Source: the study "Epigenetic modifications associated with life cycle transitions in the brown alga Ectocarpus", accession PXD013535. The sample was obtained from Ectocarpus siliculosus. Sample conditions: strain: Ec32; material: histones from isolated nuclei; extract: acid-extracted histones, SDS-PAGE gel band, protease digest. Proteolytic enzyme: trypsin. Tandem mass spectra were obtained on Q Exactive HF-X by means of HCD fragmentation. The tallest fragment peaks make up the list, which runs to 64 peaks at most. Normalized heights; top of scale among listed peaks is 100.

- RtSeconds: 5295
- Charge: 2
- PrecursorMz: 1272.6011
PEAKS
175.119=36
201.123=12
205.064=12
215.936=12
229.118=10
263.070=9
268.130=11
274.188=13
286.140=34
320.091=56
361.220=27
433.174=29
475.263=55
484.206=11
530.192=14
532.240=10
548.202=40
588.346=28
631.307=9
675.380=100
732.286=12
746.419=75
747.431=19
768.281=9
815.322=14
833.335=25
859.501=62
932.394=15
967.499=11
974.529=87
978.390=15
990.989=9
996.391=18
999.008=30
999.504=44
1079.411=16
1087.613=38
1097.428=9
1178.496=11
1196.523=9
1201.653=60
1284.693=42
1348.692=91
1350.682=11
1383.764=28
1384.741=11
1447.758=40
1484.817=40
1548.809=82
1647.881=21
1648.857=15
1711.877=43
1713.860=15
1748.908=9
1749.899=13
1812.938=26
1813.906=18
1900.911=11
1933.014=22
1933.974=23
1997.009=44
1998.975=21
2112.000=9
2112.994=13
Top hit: DLGM[Oxidation]DPSTYTVM[Oxidation]NLDLASLNSVR
Chance of being right: 0.99
Modifications: oxidation on M4 and oxidation on M12
Molecular formula: C106H174N28O40S2
Theoretical neutral mass: 2543.1884 Da
Precursor mass error: -0.3 ppm
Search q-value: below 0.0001
Source protein: protochlorophyllide reductase (POR, D8LBZ8)
Taxon: Ectocarpus siliculosus
Observed mass: 2543.188 Da
Order not fixed by the main ion series: D1-L2, P6-S7
Fragment matches: y1+ = 175.119, y2+ = 274.188, y3+ = 361.220, y4+ = 475.263, y5+ = 588.346, y6+ = 675.380, y7+ = 746.419, y8+ = 859.501, y9+ = 974.529, y10+ = 1087.613, y11+ = 1201.653, y12+ = 1348.692, y13+ = 1447.758, y14+ = 1548.809, y15+ = 1711.877, y18+ = 1997.009, y18++ = 999.008, b2+ = 229.118, b3+ = 286.140, b4+ = 433.174, b5+ = 548.202, b7+ = 732.286, b8+ = 833.335, b9+ = 996.391, b11+ = 1196.523, y12-CH4SO+ = 1284.693, y13-CH4SO+ = 1383.764, y14-CH4SO+ = 1484.817, y15-CH4SO+ = 1647.881, y18-CH4SO+ = 1933.014, b3-H2O+ = 268.130, b5-CH4SO+ = 484.206, b5-H2O+ = 530.192, b8-H2O+ = 815.322, b9-H2O+ = 978.390, b11-H2O+ = 1178.496, a2+ = 201.123, GM[Oxidation] internal = 205.064, M[Oxidation]D internal = 263.070, GM[Oxidation]D internal = 320.091, y18++ 13C = 999.504